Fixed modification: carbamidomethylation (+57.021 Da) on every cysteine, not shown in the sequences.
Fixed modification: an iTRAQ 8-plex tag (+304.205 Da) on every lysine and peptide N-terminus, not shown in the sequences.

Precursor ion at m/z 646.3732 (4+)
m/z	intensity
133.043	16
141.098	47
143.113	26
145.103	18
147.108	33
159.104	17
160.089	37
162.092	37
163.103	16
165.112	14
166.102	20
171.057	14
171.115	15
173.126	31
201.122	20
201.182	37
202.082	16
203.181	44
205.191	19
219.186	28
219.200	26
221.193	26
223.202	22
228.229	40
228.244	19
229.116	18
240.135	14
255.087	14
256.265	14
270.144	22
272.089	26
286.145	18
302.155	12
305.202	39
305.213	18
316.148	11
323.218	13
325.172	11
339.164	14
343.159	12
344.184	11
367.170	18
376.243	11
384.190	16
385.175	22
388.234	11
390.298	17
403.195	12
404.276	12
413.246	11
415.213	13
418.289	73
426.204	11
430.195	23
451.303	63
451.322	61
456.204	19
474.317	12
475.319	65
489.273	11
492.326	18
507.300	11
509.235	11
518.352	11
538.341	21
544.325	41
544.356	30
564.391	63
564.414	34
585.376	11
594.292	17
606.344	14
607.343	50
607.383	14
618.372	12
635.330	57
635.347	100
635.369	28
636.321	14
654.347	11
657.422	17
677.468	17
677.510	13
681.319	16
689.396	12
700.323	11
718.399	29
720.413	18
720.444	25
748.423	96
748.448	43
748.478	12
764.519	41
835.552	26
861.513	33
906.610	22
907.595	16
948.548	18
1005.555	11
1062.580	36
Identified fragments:
451.322	y1+ +K
764.519	y4+ +SLL
835.552	y5+ +A
906.610	y6+ +A
418.289	b1+ +I
475.319	b2+ +G
635.347	b3+ +C
748.423	b4+ +L
861.513	b5+ +L
948.548	b6+ +S
1005.555	b7+ +G
1062.580	b8+ +G
390.298	a1+
607.343	a3+
202.082	internal SGG
316.148	internal LDS
343.159	internal GGLD
133.043	C(cam) immonium
305.213	cleaved tag
First choice: IGCLLSGGLDSSLVAASLLK, very high, 99%
Mass error: -13.0 ppm
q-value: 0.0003
From protein: Asparagine synthetase [glutamine-hydrolyzing] (Asns, Q61024)
Neutral mass: 2581.464 Da

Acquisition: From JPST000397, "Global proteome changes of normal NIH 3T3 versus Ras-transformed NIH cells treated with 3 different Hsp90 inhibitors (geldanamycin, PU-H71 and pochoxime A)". The material is from Mus musculus. Sample conditions: material: cultured fibroblast cells; time: 24 h treatment; medium: DMEM with 10% fetal bovine serum; mixed in run: normal NIH-3T3 and Ras-transformed NIH-3T3 cells treated with vehicle (DMSO), geldanamycin, PU-H71 or pochoxime A. Proteolytic enzyme: trypsin. What were the spectra measured on? TripleTOF 5600.